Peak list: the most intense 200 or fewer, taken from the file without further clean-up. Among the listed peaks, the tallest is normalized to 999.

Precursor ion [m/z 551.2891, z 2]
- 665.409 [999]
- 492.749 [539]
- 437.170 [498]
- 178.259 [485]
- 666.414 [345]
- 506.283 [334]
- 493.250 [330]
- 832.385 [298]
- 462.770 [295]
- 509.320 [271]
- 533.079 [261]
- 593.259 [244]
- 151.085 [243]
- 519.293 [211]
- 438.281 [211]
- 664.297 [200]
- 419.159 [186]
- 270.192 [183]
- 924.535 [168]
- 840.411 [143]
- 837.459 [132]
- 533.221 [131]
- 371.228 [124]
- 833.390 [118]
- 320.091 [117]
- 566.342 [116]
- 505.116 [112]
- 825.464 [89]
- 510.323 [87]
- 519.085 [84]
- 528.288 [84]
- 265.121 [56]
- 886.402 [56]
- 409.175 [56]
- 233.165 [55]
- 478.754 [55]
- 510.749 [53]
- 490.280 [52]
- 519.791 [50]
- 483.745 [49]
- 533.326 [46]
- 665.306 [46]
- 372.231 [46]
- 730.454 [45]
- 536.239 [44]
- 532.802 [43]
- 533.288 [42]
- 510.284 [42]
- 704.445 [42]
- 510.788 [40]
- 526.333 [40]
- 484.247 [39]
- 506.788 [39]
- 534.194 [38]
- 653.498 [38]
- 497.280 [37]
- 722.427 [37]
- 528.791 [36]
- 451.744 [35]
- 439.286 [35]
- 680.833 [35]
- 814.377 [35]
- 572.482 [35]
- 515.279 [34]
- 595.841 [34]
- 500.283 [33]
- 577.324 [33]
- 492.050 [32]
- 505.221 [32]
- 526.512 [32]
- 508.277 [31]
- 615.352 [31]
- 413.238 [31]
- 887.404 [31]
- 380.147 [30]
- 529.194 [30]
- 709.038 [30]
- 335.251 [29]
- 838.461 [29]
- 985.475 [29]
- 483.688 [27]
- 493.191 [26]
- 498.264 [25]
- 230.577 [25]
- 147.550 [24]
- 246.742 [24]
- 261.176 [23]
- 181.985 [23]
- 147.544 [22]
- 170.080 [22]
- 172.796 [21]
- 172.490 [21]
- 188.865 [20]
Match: RLPAAGVGDM[Oxidation]V (99%)
PTMs: oxidation on M10
Elemental formula: C46H80N14O15S
Error: -1.1 ppm
Share of listed intensity explained: 56%
From protein: Large ribosomal subunit protein uL14 (RPL23, P62829)
Residues: 51-61
Organism: Homo sapiens
Order taken from the database: R1-L2, P3-A4
Matched peaks:
265.121,y2
270.192,b2
320.091,internal-GDM[Oxidation]
380.147,y3
419.159,y4-18
437.170,y4
438.281,b4
439.286,b4 13C
483.745,b10-18^2+
484.247,b10-18^2+ 13C
492.749,b10^2+
493.250,b10^2+ 13C
509.320,b5
510.323,b5 13C
519.293,prec-64^2+
519.791,prec-64^2+ 13C
536.239,y5
566.342,b6
593.259,y6
664.297,y7
665.306,y7 13C
665.409,b7
666.414,b7 13C
722.427,b8
814.377,y9-18
832.385,y9
833.390,y9 13C
837.459,b9
838.461,b9 13C

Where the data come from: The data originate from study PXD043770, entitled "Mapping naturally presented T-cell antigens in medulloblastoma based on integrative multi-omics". The sample was sourced from Homo sapiens. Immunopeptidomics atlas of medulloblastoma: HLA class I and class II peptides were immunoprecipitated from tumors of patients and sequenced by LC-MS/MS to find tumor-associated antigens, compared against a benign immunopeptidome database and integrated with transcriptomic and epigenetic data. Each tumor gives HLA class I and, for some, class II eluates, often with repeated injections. The sample: material: brain tumor tissue; clinical group: medulloblastoma; extract: HLA class I immunoprecipitation (W6/32). No protease was added before measurement. Mass spectrometer: Orbitrap Fusion Lumos. Fragmentation method: CID.